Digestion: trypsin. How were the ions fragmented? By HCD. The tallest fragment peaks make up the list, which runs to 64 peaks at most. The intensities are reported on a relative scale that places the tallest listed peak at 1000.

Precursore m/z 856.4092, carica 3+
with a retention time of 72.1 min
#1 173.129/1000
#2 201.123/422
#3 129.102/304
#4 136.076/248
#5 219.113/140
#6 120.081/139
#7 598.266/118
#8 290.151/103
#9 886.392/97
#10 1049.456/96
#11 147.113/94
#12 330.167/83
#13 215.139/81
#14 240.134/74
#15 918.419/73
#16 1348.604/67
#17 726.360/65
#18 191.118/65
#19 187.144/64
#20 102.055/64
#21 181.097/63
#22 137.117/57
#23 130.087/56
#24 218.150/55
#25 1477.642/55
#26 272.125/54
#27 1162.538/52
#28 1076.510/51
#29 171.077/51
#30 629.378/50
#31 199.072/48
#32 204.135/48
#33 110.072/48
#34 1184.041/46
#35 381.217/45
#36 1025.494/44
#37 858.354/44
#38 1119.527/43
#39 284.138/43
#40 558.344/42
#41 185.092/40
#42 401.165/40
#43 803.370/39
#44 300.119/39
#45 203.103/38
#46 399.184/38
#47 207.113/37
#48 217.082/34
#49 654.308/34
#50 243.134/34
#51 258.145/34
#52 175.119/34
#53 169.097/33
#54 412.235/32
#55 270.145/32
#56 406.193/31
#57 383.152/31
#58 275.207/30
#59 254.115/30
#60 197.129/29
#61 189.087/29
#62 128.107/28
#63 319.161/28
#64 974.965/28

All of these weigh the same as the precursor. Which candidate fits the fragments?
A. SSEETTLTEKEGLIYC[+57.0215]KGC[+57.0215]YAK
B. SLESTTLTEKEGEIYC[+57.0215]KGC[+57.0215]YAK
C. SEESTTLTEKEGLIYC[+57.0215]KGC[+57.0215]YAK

Candidate B.

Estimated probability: 0.99
Explained peaks:
147.113: y1
218.150: y2
381.217: y3
598.266: y5
726.360: y6
886.392: y7
1049.456: y8
1162.538: y9
1348.604: y11
1477.642: y12
803.370: y13++
918.419: y15++
974.965: y16++
1025.494: y17++
1119.527: y19++
1184.041: y20++
201.123: b2
330.167: b3
129.102: y1-H2O
130.087: y1-NH3
399.184: b4-H2O
173.129: a2
171.077: internal-ST-H2O
185.092: internal-TT-H2O
187.144: internal-TL-CO
189.087: internal-ST
197.129: internal-TL-H2O
199.072: internal-ES-H2O
203.103: internal-TT
215.139: internal-TL
217.082: internal-ES
240.134: internal-EK-H2O
243.134: internal-LE
258.145: internal-EK
102.055: imm(E)
136.076: imm(Y)